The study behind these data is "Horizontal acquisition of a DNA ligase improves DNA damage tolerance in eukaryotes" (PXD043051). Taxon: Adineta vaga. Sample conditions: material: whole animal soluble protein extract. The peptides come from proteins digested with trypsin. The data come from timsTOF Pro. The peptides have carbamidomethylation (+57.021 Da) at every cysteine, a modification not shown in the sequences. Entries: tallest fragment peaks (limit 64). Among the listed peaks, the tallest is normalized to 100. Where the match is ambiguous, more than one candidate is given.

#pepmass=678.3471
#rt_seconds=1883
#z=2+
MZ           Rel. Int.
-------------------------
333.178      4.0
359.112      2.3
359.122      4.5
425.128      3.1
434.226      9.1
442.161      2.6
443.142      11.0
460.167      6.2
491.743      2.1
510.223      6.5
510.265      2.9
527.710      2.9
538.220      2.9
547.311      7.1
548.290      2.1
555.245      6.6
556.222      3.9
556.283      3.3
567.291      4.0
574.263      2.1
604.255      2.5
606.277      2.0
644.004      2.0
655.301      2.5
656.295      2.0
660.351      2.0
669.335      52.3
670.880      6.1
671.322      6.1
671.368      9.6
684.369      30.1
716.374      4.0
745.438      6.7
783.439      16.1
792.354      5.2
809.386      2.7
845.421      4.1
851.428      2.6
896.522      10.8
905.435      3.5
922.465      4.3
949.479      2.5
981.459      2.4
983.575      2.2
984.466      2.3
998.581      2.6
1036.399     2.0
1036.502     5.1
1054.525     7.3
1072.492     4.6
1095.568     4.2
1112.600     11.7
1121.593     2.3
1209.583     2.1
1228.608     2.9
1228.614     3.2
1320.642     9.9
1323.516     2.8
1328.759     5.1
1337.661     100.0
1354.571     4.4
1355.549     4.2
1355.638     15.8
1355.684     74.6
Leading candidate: QDDTLVHITGEK 99%
Mods: none | Calculated monoisotopic mass: 1354.6729 Da | Error: +5.0 ppm | Matched intensity: 51% | Backbone bonds with an ion: 9 of 11 | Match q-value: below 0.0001 | Neutral mass: 1354.680 Da
Peak identities:
333.18	y3
359.12	b3
434.23	y4
442.16	b4-H2O
443.14	b4-NH3
460.17	b4
547.31	y5
548.29	y10-NH3^2
555.25	b5-H2O
556.22	b5-NH3
655.30	b6-NH3
669.34	precursor-H2O^2
684.37	y6
783.44	y7
792.35	b7-NH3
809.39	b7
896.52	y8
905.44	b8-NH3
922.47	b8
1095.57	y10-NH3
1112.60	y10
1209.58	b11
1355.68	precursor